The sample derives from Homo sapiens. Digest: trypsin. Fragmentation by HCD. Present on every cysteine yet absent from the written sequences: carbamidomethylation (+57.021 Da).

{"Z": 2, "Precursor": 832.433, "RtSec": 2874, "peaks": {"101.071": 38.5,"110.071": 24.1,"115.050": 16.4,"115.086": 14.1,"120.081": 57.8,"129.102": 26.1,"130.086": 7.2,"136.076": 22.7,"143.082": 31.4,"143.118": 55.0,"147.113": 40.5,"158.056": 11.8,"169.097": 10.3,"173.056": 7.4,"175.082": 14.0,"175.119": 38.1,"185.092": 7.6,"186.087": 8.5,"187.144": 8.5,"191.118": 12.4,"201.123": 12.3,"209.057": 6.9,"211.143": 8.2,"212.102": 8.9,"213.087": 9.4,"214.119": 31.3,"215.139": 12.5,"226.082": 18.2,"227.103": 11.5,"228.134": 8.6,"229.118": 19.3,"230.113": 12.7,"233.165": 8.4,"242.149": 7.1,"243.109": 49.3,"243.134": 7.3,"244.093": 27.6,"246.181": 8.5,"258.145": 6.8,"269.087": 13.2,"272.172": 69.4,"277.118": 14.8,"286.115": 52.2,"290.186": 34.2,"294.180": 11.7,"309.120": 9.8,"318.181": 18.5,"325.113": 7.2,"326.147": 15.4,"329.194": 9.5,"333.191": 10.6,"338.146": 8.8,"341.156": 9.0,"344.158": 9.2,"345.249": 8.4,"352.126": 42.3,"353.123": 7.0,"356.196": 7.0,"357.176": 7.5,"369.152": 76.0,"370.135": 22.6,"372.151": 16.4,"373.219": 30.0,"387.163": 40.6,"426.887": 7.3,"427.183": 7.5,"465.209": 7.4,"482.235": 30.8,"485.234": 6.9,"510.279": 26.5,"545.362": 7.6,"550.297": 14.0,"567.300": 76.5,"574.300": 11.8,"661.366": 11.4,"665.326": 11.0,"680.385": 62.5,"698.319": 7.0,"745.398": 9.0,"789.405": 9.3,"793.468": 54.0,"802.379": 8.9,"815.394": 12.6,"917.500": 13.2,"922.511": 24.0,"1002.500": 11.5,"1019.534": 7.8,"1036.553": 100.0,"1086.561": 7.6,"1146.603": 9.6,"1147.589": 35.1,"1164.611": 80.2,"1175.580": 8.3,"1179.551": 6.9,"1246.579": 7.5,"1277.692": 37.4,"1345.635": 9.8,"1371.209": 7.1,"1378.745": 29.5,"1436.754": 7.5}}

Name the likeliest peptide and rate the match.
[Carbamyl]-NQTLQNEILGHTPR
Match probability: 99%

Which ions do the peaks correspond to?
immonium Q = 101.07 | immonium H = 110.07 | b1 = 158.06 | y1 = 175.12 | TL-CO internal = 187.14 | QT-H2O internal = 212.10 | TL internal = 215.14 | NE-H2O internal = 226.08 | QT internal = 230.11 | LQ internal = 242.15 | QN internal = 243.11 | EI internal = 243.13 | NE internal = 244.09 | b2-NH3 = 269.09 | y2 = 272.17 | b2 = 286.12 | y3-NH3 = 356.20 | NEI internal = 357.18 | b3-H2O = 369.15 | b3-NH3 = 370.14 | QNE internal = 372.15 | y3 = 373.22 | b3 = 387.16 | b4-H2O = 482.24 | LQNE internal = 485.23 | y4 = 510.28 | y5 = 567.30 | y10-NH3++ = 574.30 | y6 = 680.39 | y13-NH3++ = 745.40 | y7 = 793.47 | y8 = 922.51 | y9-NH3 = 1019.53 | y9 = 1036.55 | y10-H2O = 1146.60 | y10-NH3 = 1147.59 | y10 = 1164.61 | y11 = 1277.69 | y12 = 1378.75